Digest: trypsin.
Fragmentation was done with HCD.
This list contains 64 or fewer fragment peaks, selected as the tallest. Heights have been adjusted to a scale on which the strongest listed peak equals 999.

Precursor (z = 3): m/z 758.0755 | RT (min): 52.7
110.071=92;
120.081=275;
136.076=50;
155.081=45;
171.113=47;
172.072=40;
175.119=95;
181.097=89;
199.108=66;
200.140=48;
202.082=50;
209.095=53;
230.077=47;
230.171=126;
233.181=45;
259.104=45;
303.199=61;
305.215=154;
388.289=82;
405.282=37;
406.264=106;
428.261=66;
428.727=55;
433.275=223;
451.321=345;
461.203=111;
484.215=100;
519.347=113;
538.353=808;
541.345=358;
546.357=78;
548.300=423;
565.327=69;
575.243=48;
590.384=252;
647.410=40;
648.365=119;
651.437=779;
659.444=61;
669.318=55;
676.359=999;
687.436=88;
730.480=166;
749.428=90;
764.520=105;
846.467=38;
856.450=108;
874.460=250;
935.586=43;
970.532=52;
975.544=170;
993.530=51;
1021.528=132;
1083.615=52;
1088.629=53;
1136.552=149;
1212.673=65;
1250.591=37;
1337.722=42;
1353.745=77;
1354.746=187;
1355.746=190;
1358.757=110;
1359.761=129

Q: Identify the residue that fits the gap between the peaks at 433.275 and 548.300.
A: Measured gap 115.025 versus residue mass 115.027: a match to aspartate (D).

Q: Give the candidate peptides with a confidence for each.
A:
#1 (+304.21)-QDQPTFDNSGNILSK(+304.21) | 99%

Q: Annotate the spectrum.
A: 451.321: y1; 538.353: y2; 651.437: y3; 764.520: y4; 935.586: y6; 433.275: b1; 548.300: b2; 676.359: b3; 874.460: b5; 1021.528: b6; 1136.552: b7; 1250.591: b8; 856.450: b5-H2O; 405.282: a1; 648.365: a3; 846.467: a5; 993.530: a6; 171.113: internal PT-CO; 172.072: internal GN; 181.097: internal PT-H2O; 199.108: internal PT; 202.082: internal NS; 230.077: internal DN; 259.104: internal NSG; 461.203: internal PTFD; 575.243: internal PTFDN; 120.081: imm(F); 305.215: whole tag

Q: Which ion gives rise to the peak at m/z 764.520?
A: m/z 764.520, ion y4, the last 4 residues (ILSK), charge 1+.

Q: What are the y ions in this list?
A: y1, y2, y3, y4 and y6.

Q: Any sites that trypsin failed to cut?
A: No site was missed.

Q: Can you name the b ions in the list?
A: b1, b2, b3, b5, b6, b7 and b8.